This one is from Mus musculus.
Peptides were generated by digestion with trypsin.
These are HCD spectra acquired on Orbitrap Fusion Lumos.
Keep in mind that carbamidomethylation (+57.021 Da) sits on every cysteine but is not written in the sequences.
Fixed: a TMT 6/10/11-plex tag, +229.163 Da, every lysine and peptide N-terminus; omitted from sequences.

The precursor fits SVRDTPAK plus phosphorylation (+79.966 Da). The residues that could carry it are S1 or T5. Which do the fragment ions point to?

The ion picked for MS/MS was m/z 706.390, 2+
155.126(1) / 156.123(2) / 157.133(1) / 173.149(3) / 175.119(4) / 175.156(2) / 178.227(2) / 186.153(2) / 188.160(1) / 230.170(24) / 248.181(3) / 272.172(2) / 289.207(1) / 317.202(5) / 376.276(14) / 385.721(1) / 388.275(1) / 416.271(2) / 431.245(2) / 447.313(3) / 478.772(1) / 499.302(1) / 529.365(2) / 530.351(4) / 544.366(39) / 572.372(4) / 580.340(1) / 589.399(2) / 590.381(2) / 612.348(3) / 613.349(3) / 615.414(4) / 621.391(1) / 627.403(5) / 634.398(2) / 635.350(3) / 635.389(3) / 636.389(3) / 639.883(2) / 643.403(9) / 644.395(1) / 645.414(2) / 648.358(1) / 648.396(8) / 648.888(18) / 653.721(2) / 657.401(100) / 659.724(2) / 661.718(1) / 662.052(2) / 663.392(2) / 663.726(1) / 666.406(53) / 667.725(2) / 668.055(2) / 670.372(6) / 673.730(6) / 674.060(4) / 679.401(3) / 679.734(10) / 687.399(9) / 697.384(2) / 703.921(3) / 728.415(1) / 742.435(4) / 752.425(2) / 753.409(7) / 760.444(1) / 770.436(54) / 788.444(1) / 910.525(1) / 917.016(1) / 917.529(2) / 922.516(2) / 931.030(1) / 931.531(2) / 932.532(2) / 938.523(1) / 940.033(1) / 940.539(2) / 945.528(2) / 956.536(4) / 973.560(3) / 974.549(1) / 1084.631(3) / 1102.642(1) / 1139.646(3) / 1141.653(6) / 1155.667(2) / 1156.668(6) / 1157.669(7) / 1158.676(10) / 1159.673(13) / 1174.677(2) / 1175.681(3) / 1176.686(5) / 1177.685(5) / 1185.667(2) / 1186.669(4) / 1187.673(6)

T5 fits b1 at 317.202, b3 at 572.372 and b4 at 687.399; the alternative, S1, fails to. SVRDT[Phospho]PAK, with T5 as the site.

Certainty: 99%
Ions assigned:
mz,ion
657.401,precursor-H3PO4^2+
770.436,b5-H3PO4
544.366,y3
230.170,intact tag
376.276,y1
687.399,b4
670.372,b4-NH3
627.403,y4-H3PO4
317.202,b1
572.372,b3
742.435,y5-H3PO4
447.313,y2
416.271,b2
697.384,precursor-H2O^2+
385.721,b5-H3PO4^2+
289.207,a1
388.275,a2
938.523,b7-H3PO4
499.302,y7-H3PO4^2+